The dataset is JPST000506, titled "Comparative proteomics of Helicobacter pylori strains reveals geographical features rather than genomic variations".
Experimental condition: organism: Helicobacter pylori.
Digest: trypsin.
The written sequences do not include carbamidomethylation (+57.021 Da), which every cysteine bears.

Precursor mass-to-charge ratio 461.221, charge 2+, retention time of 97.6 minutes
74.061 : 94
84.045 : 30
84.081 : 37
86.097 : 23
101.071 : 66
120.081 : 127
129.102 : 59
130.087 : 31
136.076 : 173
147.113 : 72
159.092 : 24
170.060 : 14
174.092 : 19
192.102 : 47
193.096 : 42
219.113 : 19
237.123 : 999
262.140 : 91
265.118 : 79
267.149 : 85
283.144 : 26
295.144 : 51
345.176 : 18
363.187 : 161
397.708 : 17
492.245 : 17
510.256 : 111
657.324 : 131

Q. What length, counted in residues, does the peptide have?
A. 7 residues in total.

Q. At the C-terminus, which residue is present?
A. Lysine (K).

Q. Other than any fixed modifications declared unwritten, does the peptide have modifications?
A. Nope.

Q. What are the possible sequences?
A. TYFFTDK
Match confidence: firm, 99%

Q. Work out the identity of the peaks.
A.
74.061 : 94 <a1>
84.045 : 30 <unknown>
84.081 : 37 <K-17 immonium>
86.097 : 23 <unknown>
101.071 : 66 <unknown>
120.081 : 127 <F immonium>
129.102 : 59 <y1-18>
130.087 : 31 <y1-17>
136.076 : 173 <Y immonium>
147.113 : 72 <y1>
159.092 : 24 <unknown>
170.060 : 14 <unknown>
174.092 : 19 <unknown>
192.102 : 47 <unknown>
193.096 : 42 <unknown>
219.113 : 19 <unknown>
237.123 : 999 <a2>
262.140 : 91 <y2>
265.118 : 79 <b2>
267.149 : 85 <internal-FF-28>
283.144 : 26 <unknown>
295.144 : 51 <internal-FF>
345.176 : 18 <y3-18>
363.187 : 161 <y3>
397.708 : 17 <unknown>
492.245 : 17 <y4-18>
510.256 : 111 <y4>
657.324 : 131 <y5>

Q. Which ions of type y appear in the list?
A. y1, y2, y3, y4 and y5.

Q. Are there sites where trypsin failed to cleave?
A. None present.

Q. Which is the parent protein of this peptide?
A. Peptide ABC transporter ATP-binding protein (BIZ48_00915, A0A1Q9JBD3, Helicobacter pylori), residues 10 to 16; number of other genes with the same peptide: 22.

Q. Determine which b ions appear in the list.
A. b2.